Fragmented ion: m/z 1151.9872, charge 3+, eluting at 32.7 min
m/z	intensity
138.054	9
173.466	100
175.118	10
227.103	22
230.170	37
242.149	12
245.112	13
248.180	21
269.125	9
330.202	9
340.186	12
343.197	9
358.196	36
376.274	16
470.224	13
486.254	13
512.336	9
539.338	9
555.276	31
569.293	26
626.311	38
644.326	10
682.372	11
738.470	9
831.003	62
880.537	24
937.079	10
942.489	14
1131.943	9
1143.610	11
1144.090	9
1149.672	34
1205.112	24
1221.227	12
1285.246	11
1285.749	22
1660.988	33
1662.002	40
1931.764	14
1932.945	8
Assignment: (+42.01)-TTLQSAIQGAPDSVAVIVPGK(+229.16)PALEVTYK(+229.16)
Reliability: high, 90%
PTMs: acetylation on the N-terminus, a TMT 6/10/11-plex tag on K21 and a TMT 6/10/11-plex tag on K29 | Calculated monoisotopic mass: 3452.9536 Da | Mass error: -4.0 ppm | Explained intensity: 70% | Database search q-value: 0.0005 | Source protein: Coenzyme A synthetase-like protein (CTHT_0063670, G0SEG5) | Position in protein: 2-30 | Species: Chaetomium thermophilum
Annotation:
y_1 +K(+229.16)	376.27
y_2 +Y	539.34
y_8	1149.67
y_11 +PGK(+229.16)	1660.99
y_11++	831.00
y_12++ +V	880.54
y_13++ +I	937.08
y_19++	1221.23
y_21++ +GA	1285.25
b_2 +(+42.01)-TT	245.11
b_3 +L	358.20
b_4 +Q	486.25
b_6 +SA	644.33
b_9 +IQG	942.49
b_2-H2O	227.10
b_3-H2O	340.19
b_5-H2O	555.28
b_6-H2O	626.31
a_3	330.20
internal LQ	242.15
internal TLQ	343.20
internal PDSVA	470.22
internal PGK(+229.16)	512.34
internal PDSVAV	569.29
cleaved tag	230.17
y_21++ M+1	1285.75
y_11 M+1	1662.00

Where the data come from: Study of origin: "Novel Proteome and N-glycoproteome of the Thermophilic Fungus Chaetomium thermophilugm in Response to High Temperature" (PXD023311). The sample was sourced from Thermochaetoides thermophila. The sample: strain: CGMCC 3.17990; material: mycelium; medium: CCM medium; time: 3 days growth; temperature: 30, 50 and 55 °C mixed in one TMT set; fraction: 13. Proteins were subjected to digestion with trypsin. Instrument and fragmentation method: Q Exactive Plus, HCD.